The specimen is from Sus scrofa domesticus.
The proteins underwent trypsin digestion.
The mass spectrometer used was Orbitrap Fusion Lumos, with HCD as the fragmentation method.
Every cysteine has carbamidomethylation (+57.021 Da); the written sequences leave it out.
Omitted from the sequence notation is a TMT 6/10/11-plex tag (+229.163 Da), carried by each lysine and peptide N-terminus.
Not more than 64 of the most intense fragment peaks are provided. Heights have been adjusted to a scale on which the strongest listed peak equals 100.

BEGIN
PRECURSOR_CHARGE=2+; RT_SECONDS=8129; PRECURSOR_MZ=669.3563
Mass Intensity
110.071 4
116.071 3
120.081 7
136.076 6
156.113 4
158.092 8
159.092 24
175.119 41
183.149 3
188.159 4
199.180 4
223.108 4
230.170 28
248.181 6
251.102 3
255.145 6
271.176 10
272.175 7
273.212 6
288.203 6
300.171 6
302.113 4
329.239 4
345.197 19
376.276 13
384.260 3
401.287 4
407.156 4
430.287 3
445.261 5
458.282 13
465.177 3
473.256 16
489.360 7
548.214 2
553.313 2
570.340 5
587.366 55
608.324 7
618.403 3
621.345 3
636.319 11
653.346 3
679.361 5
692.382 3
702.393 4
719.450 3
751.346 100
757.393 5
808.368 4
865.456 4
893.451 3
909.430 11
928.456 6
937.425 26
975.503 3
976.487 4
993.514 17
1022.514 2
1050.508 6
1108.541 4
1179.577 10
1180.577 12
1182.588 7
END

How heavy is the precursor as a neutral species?
1336.698 Da, where the mass equals 2 times (m/z − 1.00728).

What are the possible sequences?
DQYDWLLR
Conf.: very high

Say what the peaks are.
136.076 → immonium Y
158.092 → y1-NH3
159.092 → immonium W
175.119 → y1
230.170 → cleaved tag
271.176 → y2-NH3
272.175 → int(WL-CO)
288.203 → y2
300.171 → int(WL)
302.113 → int(DW)
345.197 → b1
384.260 → y3-NH3
401.287 → y3
407.156 → int(QYD)
445.261 → a2
465.177 → int(YDW)
473.256 → b2
570.340 → y4-NH3
587.366 → y4
608.324 → a3
636.319 → b3
702.393 → y5
751.346 → b4
865.456 → y6
909.430 → a5
937.425 → b5
975.503 → y7-H2O
976.487 → y7-NH3
993.514 → y7
1022.514 → a6
1050.508 → b6
Further peaks fit a co-eluting peptide: VEPSDNGPLFTELK [z=3] - y1 376.276, b2 458.282, y2 489.360, y3 618.403, y4 719.450, b5 757.393, b7 928.456